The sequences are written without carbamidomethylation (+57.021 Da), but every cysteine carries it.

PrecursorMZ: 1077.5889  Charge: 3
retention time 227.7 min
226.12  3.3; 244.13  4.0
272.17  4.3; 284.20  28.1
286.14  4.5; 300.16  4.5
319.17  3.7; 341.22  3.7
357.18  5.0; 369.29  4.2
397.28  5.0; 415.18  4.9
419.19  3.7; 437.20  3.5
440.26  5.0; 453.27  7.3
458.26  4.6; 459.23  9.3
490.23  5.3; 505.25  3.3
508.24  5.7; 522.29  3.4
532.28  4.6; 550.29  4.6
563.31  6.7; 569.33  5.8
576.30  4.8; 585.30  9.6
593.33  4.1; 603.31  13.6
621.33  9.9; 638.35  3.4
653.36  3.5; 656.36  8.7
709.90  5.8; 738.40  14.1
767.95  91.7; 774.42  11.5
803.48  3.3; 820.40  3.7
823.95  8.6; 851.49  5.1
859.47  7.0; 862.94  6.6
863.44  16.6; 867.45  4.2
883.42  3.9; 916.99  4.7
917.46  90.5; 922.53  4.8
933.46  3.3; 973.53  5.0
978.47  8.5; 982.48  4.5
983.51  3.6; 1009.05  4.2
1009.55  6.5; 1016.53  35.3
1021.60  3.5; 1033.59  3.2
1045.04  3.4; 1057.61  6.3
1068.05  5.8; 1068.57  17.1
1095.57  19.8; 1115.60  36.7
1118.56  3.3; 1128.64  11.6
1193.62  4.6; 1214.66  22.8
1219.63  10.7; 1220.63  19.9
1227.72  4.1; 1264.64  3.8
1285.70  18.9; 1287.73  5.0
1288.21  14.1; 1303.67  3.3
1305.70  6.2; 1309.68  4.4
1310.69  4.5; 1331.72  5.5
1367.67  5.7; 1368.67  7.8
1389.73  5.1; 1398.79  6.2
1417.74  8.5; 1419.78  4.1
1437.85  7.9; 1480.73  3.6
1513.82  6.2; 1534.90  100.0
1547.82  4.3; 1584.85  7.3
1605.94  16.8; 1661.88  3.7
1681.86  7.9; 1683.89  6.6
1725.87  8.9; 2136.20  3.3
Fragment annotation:
- y2 +PR, 272.17
- y5 +GPH, 563.31
- y8 +GAE, 820.40
- y9 +P, 917.46
- y9²⁺, 459.23
- y10 +V, 1016.53
- y11 +V, 1115.60
- y12 +V, 1214.66
- y13 +A, 1285.70
- y14 +L, 1398.79
- y15 +D, 1513.82
- y16 +A, 1584.85
- y21, 2136.20
- y25²⁺, 1288.21
- y26²⁺ +S, 1331.72
- y28²⁺ +GD, 1417.74
- b3 +VLA, 284.20
- b4 +L, 397.28
- b6 +GD, 569.33
- b7 +S, 656.36
- b9 +PN, 867.45
- b10 +D, 982.48
- b11 +L, 1095.57
- b13 +PL, 1305.70
- b15 +LE, 1547.82
- b7-H2O, 638.35
- a4, 369.29
- internal-PGA, 226.12
- internal-LGD, 286.14
- internal-ALGD, 357.18
- internal-EVAD, 415.18
- internal-PLLE, 453.27
Candidate peptides:
* VLALGDSPNDLPLLEVADLAVVVPGAEGPHPR [very strong]
Mods: none | Chemical formula: C145H236N38O45 | Monoisotopic mass: 3229.7347 Da | Mass error: +3.2 ppm | Explained intensity: 39% | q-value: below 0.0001 | Order taken from the database: V1-A3, G5-D6, P8-N9, P12-L13, L14-E15, G25-E27, G28-H30, P31-R32
Another precursor seems to contribute: YTTALAPPLVAGAQTALDLIR/2 at m/z 1078.11, with b4 437.20, b5 550.29, b6 621.33, y10 1057.61, y11 1128.64, y14 1437.85, y15 1534.90, y16 1605.94

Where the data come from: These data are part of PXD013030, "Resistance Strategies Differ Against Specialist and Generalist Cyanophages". Sample conditions: organism: Synechococcus; treatment: cyanophage infection. The digesting enzyme was trypsin. Measured on Q Exactive (HCD).